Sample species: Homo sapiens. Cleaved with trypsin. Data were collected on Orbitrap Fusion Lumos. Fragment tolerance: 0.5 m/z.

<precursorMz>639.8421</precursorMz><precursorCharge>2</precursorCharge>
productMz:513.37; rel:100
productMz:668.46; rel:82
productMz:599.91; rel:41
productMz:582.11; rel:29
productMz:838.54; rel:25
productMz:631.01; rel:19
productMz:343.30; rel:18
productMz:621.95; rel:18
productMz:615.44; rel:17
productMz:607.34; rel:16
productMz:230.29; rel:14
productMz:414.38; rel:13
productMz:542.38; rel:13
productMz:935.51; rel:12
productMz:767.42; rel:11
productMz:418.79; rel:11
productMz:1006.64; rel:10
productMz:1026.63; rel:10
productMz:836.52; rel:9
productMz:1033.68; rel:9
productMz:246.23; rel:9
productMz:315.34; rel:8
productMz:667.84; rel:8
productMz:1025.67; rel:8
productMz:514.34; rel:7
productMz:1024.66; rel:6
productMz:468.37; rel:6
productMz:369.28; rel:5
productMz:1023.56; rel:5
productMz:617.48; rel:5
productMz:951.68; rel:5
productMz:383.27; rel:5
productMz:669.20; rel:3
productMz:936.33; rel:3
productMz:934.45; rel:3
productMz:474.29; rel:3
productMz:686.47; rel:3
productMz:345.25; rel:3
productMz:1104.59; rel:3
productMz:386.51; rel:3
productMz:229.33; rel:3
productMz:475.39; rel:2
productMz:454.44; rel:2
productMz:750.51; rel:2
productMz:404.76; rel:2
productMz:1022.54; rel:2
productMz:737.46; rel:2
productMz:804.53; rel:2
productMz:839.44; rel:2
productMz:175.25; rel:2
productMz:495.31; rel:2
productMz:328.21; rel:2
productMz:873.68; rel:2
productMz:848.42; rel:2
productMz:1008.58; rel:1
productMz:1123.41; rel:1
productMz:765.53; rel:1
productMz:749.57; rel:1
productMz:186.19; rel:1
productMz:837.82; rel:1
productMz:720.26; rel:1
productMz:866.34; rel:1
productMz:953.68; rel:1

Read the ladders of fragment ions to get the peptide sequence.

The precursor m/z of 639.8421 at charge 2+ translates to a neutral mass of 1277.670 Da.

y series, C-terminal end first, starting from the mass of water plus a proton (19.018):
y1 175.25: +156.23 = R
y2 246.23: +70.98 = A
y3 345.25: +99.02 = V
y5 513.37: +168.12 = a gap (could be A + P, in either order)
y7 737.46: +224.09 = a gap (could be H + S, in either order)
From the last y ion up to MH+: 541.22 = a mass that would fit R + R, after taking off the terminal +229.16

Reading from the N-terminal end, the b series starts at a proton (1.007):
b1 343.30: +342.29 = L/I with the terminal +229.16
b2 414.38: +71.08 = A
b3 542.38: +128.00 = Q
b ion 934.45: +392.07 = residues left unassigned
b ion 1033.68: +99.23 = V
b ion 1104.59: +70.91 = A
Between the last b ion and the whole peptide (MH+ - H2O): 156.08 = R

So far the sequence reads (tmt)-LAQ[224.09][168.12]VAR, with masses in place of the unread parts. L = Leu or Ile.

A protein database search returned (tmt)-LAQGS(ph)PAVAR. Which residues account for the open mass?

GS(ph) weighs 224.020, for the gap of 224.09.
PA weighs 168.090, for the gap of 168.12.
Calculated mass 1277.670 Da; observed 1277.670 Da.

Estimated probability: 99%
Ion assignments: 175.25 y1; 229.33 y2-NH3; 246.23 y2; 315.34 a1; 343.30 b1; 345.25 y3; 369.28 y7^2; 414.38 b2; 513.37 y5; 542.38 b3; 631.01 precursor-H2O^2; 668.46 b5-H3PO4; 737.46 y7; 765.53 b6-H3PO4; 767.42 y8-H3PO4; 836.52 b7-H3PO4; 838.54 y9-H3PO4; 839.44 y9-H3PO4 iso1; 934.45 b7; 935.51 b8-H3PO4; 936.33 b8-H3PO4 iso1; 1006.64 b9-H3PO4; 1033.68 b8; 1104.59 b9